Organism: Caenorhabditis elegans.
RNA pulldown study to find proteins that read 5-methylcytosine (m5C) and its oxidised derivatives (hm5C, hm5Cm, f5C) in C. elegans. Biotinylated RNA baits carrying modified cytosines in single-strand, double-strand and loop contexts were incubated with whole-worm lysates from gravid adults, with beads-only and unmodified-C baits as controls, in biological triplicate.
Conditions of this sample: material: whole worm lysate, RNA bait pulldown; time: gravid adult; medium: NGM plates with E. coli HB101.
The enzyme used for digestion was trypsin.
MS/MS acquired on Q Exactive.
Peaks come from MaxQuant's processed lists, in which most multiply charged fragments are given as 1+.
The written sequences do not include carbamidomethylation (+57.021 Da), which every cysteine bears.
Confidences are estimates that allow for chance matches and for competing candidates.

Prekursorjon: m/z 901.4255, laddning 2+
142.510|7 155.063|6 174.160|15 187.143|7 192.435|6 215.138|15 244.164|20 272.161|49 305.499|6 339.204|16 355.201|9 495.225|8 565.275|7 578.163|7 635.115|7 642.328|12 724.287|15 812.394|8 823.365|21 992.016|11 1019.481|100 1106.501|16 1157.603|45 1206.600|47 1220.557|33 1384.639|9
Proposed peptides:
1. TGLFYNSPVVEGCSGSK (90%)
PTMs: only the fixed ones; Share of listed intensity explained: 51%; Source protein: EGF domain-specific O-linked N-acetylglucosamine transferase (CELE_H12D21.10, Q9XTX0); Protein positions: 304-320; Taxon: Caenorhabditis elegans; Residues whose order the peaks leave open: T1-L3, F4-Y5, P8-V9, E11-K17
Interpreted peaks:
a3: 244.164
b3: 272.161
y7: 724.287
y8: 823.365
y10: 1019.481
y11: 1106.501
y12: 1220.557